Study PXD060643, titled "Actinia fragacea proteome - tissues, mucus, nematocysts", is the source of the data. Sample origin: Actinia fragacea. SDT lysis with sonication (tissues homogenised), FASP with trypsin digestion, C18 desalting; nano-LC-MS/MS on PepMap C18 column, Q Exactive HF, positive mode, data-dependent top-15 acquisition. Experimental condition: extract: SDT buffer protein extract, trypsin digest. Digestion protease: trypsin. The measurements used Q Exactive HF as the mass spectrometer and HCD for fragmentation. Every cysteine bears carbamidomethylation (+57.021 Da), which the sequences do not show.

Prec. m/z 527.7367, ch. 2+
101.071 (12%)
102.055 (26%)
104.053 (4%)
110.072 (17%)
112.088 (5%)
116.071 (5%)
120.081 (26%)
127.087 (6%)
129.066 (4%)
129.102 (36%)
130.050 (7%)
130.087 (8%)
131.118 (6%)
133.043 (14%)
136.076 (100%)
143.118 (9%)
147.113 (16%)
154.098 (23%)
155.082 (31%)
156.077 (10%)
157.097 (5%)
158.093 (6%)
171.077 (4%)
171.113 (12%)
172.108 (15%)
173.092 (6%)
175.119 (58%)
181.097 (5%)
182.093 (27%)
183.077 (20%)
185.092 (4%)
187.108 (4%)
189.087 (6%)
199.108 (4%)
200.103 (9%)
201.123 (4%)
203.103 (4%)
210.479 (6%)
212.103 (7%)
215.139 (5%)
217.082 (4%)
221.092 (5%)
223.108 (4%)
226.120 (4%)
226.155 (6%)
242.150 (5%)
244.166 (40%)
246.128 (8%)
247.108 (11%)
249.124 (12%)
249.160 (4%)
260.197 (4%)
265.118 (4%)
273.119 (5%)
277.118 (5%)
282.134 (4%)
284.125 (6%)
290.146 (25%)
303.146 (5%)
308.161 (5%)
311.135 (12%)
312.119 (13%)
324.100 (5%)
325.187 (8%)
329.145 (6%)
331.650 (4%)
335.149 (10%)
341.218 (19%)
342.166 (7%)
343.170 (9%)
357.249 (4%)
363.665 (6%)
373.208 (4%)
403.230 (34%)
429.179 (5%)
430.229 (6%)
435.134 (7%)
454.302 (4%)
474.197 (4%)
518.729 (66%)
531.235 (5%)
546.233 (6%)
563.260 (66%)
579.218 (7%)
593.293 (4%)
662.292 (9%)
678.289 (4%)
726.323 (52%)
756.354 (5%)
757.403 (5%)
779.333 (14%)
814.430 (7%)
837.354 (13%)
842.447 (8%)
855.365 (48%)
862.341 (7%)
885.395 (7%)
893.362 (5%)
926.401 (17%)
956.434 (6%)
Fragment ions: a1 101.071 | E immonium 102.055 | R-NH3 immonium 112.088 | C(cam) immonium 133.043 | Y immonium 136.076 | y1-NH3 158.093 | a2 172.108 | y1 175.119 | b2-H2O 182.093 | b2-NH3 183.077 | b2 200.103 | y2-NH3 273.119 | y4 2+ 282.134 | y2 290.146 | b3-H2O 311.135 | b3-NH3 312.119 | YC internal 324.100 | b3 329.145 | y5 2+ 363.665 | y3 403.230 | b4-H2O 474.197 | p-H2O 2+ 518.729 | y4-NH3 546.233 | y4 563.260 | y5 726.323 | y6-H2O 837.354 | y6 855.365 | b7-H2O 862.341 | y7 926.401
Interpretation: QAEYCIDR
Assignment confidence: firm, 99%
Runners-up: none in contention
Modifications: only the fixed ones; Calculated mass: 1053.4549 Da; Precursor error: +3.7 ppm; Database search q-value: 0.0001; Source protein: Spectrin alpha chain, non-erythrocytic 1-like (LOC116308157, A0A6P8J9G7); Residues: 2378-2385; Termini: one end was not made by the enzyme